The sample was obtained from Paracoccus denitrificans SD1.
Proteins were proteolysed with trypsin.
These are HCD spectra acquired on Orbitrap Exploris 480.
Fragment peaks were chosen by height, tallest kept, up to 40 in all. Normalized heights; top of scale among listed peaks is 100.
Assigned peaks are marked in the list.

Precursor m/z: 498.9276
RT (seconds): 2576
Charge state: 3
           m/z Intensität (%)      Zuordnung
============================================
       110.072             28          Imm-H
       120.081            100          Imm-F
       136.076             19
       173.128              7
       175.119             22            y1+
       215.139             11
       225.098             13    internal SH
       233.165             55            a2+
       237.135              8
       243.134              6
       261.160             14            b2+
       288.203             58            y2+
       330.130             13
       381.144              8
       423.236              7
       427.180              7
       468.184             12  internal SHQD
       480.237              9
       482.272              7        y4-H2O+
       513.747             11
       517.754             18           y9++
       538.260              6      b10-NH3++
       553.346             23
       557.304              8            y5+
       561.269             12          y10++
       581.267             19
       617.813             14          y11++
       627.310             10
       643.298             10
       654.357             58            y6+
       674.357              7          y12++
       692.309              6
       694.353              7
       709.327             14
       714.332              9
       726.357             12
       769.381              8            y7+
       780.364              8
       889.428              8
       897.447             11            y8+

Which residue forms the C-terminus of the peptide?
Arginine, R.

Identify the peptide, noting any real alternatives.
FLISHQDPGPDIR [0.99]

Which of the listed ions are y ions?
y1, y2, y5, y6, y7, y8, y9, y10, y11 and y12.

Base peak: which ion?
m/z 120.081 is assigned as Imm-F, that is, the immonium ion of phenylalanine.